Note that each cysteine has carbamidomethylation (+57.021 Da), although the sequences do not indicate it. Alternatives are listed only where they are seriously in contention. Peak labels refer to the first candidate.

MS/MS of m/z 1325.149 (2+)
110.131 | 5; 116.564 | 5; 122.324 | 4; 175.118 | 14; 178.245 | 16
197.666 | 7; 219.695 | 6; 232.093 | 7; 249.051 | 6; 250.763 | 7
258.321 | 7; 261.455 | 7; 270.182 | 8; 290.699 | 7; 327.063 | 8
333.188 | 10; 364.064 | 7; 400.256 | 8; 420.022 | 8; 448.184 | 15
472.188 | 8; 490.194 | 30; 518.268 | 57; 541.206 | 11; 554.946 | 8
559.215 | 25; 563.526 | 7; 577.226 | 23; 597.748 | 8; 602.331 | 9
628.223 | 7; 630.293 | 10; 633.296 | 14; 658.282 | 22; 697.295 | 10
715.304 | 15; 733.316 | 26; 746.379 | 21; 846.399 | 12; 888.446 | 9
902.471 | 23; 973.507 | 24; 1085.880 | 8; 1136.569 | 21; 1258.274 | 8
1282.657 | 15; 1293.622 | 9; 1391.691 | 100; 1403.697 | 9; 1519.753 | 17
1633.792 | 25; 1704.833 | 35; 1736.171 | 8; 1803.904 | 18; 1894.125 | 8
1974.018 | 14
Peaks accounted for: [(175.118, "y1+ +R"), (333.188, "y3+ +AS"), (518.268, "y5+ +AN"), (633.296, "y6+ +D"), (746.379, "y7+ +L"), (902.471, "y9+ +GV"), (973.507, "y10+ +A"), (1136.569, "y11+ +Y"), (1391.691, "y14+ +PSA"), (1519.753, "y15+ +Q"), (1633.792, "y16+ +N"), (1704.833, "y17+ +A"), (1803.904, "y18+ +V"), (1974.018, "y20+ +GI"), (270.182, "internal VGI")]
Possible sequences:
1. [Carbamyl]-FNGQSVGIVANQPSAYAGVLDANASR (confidence 75%)
2. none of these (confidence 25%)
Observed mass: 2648.283 Da

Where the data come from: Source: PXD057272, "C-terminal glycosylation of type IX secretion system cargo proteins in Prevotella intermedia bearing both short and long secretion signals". The sample is from Prevotella intermedia ATCC 25611 = DSM 20706. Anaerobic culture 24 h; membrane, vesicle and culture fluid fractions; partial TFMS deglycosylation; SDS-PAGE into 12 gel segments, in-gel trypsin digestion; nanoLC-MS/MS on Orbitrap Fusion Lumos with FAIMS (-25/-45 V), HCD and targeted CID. Recorded for this sample: strain: ATCC 25611; medium: brain-heart infusion and tryptic soy broth with hemin, vitamin K and cysteine; time: 24 h growth. Digestion: trypsin. Mass spectrometer used: Orbitrap Fusion Lumos.